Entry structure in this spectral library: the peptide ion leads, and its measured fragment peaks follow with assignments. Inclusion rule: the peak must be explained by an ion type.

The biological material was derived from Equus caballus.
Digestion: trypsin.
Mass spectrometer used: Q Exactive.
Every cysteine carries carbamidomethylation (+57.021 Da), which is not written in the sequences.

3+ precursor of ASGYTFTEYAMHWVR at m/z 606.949
102.056	7	imm E
110.072	15	imm H
120.081	69	imm F
131.082	23	a2+
136.076	100	imm Y
141.066	10	b2-H2O+
159.077	11	b2+
175.119	23	y1+
193.098	24	GY-CO internal
198.088	15	b3-H2O+
203.103	7	TE-CO internal
216.098	5	b3+
221.093	7	GY internal
221.129	35	TF-CO internal
231.098	9	TE internal
231.113	11	TF-H2O internal
249.124	13	TF internal
265.119	6	YT internal
274.187	6	y2+
304.130	7	GYT-H2O internal
322.141	5	GYT internal
460.267	11	y3+
597.327	16	y4+
728.366	14	y5+
799.404	21	y6+
962.468	21	y7+
1091.508	16	y8+
1192.559	18	y9+
ID confidence: 99%

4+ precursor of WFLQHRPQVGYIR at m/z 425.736
101.072	14	imm Q
110.072	37	imm H
112.087	9	imm R-NH3
120.081	100	imm F
136.076	39	imm Y
158.093	8	y1-NH3+
159.092	66	imm W
175.119	44	y1+
288.204	15	y2+
451.268	10	y3+
494.789	9	y8++
508.289	36	y4+
563.319	27	y9++
618.836	14	y10-NH3++
619.338	16	y10-NH3++ isotope
627.347	23	y10++
832.467	21	y7+
ID confidence: 99%

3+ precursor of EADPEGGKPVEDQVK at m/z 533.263
101.072	6	imm Q
102.056	18	a1+
129.103	100	y1-H2O+
130.086	16	y1-NH3+
147.113	20	y1+
173.092	20	a2+
183.077	28	b2-H2O+
243.145	7	GGK internal
246.181	8	y2+
284.125	6	ADP internal
298.104	7	b3-H2O+
357.213	7	y3-NH3+
407.719	5	y7++
428.228	10	y12+++
441.198	6	PVED internal
469.241	9	PEGGK internal
489.267	6	y4+
569.258	7	PVEDQ internal
584.305	7	y11-H2O++
593.311	9	y11++
618.311	15	y5+
641.838	10	y12++
668.325	6	PVEDQV internal
814.431	38	y7+
ID confidence: 99%